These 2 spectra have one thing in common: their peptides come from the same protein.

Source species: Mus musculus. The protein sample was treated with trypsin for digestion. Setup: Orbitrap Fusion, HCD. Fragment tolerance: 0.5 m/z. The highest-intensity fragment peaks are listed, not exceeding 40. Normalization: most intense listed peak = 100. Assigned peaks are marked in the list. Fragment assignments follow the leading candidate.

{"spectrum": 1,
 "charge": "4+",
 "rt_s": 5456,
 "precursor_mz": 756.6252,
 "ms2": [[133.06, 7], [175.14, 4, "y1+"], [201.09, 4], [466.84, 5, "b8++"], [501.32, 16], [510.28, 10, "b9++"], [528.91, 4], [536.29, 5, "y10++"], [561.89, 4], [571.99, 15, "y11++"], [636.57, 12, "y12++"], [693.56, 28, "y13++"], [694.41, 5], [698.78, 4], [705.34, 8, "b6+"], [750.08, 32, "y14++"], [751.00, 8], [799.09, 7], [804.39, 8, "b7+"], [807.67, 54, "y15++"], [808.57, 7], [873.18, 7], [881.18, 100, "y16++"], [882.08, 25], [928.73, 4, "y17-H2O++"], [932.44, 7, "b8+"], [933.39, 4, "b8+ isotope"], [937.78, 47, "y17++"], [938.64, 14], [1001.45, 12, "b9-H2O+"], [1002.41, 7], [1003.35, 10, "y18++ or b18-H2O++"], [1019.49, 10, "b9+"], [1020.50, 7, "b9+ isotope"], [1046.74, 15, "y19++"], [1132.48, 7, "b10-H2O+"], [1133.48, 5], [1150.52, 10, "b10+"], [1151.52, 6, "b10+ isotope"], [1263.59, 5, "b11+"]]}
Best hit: SFAHFDVQSMLFDLNEAAANRVSVAQR
Conf.: 0.99

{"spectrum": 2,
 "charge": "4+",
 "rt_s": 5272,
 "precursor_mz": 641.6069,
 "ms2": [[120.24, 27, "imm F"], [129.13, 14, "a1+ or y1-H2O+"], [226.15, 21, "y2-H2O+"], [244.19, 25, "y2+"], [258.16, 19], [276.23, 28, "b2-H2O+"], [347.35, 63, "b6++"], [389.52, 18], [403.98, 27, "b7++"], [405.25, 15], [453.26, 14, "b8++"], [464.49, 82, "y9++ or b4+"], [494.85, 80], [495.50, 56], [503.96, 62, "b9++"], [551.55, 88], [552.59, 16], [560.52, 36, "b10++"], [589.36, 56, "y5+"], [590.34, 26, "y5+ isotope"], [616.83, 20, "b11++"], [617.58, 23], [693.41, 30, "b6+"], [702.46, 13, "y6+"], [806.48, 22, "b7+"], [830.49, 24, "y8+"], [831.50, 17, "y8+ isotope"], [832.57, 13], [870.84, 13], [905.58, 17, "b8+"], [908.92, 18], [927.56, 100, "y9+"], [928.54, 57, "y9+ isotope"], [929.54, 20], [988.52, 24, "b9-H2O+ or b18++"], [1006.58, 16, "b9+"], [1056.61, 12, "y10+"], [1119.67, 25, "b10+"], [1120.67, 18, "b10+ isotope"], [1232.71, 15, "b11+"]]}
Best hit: RHIGNDIVTIIFQEPGALPFTPK
Conf.: 0.99

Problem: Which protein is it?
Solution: Signal-induced proliferation-associated 1-like protein 3 (Sipa1l3, G3X9J0).